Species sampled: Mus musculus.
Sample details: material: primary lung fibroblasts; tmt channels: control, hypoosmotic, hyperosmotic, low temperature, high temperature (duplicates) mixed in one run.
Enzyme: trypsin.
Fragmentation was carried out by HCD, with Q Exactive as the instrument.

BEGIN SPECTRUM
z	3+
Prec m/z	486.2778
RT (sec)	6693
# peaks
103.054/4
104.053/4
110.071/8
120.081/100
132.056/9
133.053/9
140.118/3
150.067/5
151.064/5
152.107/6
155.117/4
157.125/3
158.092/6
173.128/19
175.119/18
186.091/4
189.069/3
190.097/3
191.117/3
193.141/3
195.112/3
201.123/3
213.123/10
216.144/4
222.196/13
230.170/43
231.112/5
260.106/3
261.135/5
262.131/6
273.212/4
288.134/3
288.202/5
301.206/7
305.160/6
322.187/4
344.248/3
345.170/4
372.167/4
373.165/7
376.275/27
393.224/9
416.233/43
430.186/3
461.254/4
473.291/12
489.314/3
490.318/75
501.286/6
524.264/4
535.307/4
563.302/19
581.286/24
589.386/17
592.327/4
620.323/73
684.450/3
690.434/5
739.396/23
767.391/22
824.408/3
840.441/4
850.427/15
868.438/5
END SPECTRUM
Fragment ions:
376.275: y1
490.318: y2
589.386: y3
690.434: y4
301.206: b1
416.233: b2
563.302: b3
620.323: b4
767.391: b5
868.438: b6
473.291: y2-NH3
850.427: b6-H2O
273.212: a1
535.307: a3
592.327: a4
739.396: a5
840.441: a6
173.128: int. TV-CO
201.123: int. TV
120.081: imm. F
230.170: intact tag
Rank 1: (tmt)-ADFGFTVNK(tmt) (confidence 99%)
Error: -0.8 ppm; Explained intensity: 69%; Bond coverage: 8 of 8; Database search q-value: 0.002; Source protein: Sarcosine dehydrogenase, mitochondrial (Sardh, Q99LB7); Order not fixed by the main ion series: none